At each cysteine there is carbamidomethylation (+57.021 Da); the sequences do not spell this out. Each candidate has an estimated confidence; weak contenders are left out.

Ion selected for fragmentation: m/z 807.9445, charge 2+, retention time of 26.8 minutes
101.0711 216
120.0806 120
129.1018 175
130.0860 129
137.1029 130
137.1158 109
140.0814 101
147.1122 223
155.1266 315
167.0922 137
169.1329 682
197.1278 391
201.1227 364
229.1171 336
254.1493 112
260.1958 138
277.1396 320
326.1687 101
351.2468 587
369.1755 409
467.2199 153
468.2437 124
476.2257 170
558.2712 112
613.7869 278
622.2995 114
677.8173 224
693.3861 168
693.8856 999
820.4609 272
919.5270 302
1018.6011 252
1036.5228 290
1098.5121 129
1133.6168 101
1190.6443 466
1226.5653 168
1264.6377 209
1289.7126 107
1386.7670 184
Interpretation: VEPVGDVVSTR[+10.0083]DPVK[+8.0142] - very high
Modified residues: a heavy SILAC label on R11 and a heavy SILAC label on K15
Molecular formula: C57[13C]12H117N13[15N]6O24
Cleavages seen: 9 of 14
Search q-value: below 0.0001
Protein: Proliferation marker protein Ki-67 (MKI67, P46013)
Identified fragments:
  137.12 y1-H2O
  155.13 y1
  169.13 internal PV-CO
  197.13 internal PV
  201.12 a2
  229.12 b2
  254.15 internal PVG
  326.17 b3
  351.25 y3
  369.18 internal PVGD
  468.24 internal PVGDV
  693.89 y13 2+
  820.46 y7
  919.53 y8
  1018.60 y9
  1133.62 y10
  1190.64 y11
  1264.64 b12
  1289.71 y12
  1386.77 y13

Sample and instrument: The biological material was derived from Homo sapiens. Sample details: strain: HEK293T; material: nuclear extract pull-down; extract: mononucleosome pull-down, in-gel digest; bait: H2AK119ub1 mononucleosome and unmodified H2A mononucleosome mixed. Peptides were generated by digestion with trypsin. Instrument = Q Exactive; fragmentation = HCD.